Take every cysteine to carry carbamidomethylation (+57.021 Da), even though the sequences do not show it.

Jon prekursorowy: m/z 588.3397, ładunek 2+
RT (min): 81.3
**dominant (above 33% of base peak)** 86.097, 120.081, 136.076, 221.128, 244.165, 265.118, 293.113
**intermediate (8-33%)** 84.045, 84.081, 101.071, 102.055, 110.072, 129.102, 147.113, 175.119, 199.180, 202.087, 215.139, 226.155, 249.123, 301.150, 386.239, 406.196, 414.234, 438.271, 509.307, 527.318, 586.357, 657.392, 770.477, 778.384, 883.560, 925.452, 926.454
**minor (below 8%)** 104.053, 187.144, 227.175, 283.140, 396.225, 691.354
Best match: YEILAASAIPK 99%
Molecular formula: C55H90N12O16
Calculated monoisotopic mass: 1174.6598 Da
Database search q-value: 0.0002
From protein: Myosin heavy chain 11 (myh11a, A0A8C4HLP8)
Taxon: Dicentrarchus labrax
Interpreted peaks: 293.113 = b(2)+ | 136.076 = imm Y | 86.097 = imm L/I | 265.118 = a(2)+ | 244.165 = y(2)+ | 657.392 = y(7)+ | 770.477 = y(8)+ | 129.102 = y(1)-H2O+ | 406.196 = b(3)+ | 301.150 = int. AASA | 84.081 = imm K-NH3 | 84.045 = imm E-H2O | 199.180 = int. IL-CO | 586.357 = y(6)+ | 147.113 = y(1)+ | 226.155 = y(2)-H2O+ | 883.560 = y(9)+ | 102.055 = imm E | 227.175 = int. IL

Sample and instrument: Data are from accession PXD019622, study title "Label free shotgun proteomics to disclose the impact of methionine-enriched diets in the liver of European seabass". Sample from Dicentrarchus labrax. The digesting enzyme was trypsin. Tandem mass spectra were obtained on Q Exactive.